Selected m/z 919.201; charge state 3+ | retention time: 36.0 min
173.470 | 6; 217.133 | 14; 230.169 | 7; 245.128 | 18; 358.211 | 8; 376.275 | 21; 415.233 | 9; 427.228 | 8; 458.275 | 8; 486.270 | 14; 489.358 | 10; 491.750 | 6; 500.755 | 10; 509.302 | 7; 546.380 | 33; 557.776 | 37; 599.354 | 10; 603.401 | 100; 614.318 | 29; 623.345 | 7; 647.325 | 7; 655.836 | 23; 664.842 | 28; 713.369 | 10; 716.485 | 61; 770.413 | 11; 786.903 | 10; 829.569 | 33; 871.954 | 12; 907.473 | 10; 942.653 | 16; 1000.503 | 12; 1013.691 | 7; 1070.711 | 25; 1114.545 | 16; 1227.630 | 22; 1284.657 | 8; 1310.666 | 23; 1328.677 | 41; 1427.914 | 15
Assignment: (tmt)-AHANFTENLTPFLGALLIGGLK(tmt) - 99%
Modified residues: a TMT 6/10/11-plex tag on the N-terminus and a TMT 6/10/11-plex tag on K22 | Calculated monoisotopic mass: 2754.5838 Da | Explained intensity: 96% | Bond coverage: 18 of 21 | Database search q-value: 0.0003 | Species: Chaetomium thermophilum | Neutral mass: 2754.581 Da | Order not shown by the fragments: A1-A3, T6-E7
Peak annotations:
- 603.40: y4
- 716.49: y5
- 1328.68: b10
- 557.78: b8^2+
- 829.57: y6
- 546.38: y3
- 614.32: b9^2+
- 664.84: b10^2+
- 1070.71: y9
- 655.84: b10-H2O^2+
- 1310.67: b10-H2O
- 1227.63: b9
- 376.28: y1
- 245.13: PF internal
- 942.65: y7
- 1114.55: b8
- 1427.91: y12
- 217.13: PF-CO internal
- 486.27: PFLGA internal
- 871.95: b14^2+
- 1000.50: b7
- 770.41: b5
- 713.37: b11^2+
- 500.76: b7^2+
- 599.35: PFLGAL internal
- 489.36: y2
- 786.90: b12^2+
- 907.47: b15^2+
- 415.23: PFLG internal
- 358.21: PFL internal
- 427.23: b6-H2O^2+
- 230.17: intact tag
- 623.35: b4
- 509.30: b3
- 1013.69: y8
- 491.75: b7-H2O^2+

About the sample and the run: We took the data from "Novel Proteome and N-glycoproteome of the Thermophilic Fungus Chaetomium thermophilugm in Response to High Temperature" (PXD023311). The sample is from Thermochaetoides thermophila. enzyme=trypsin. Mass spectrometer: Q Exactive Plus. Fragmentation method: HCD.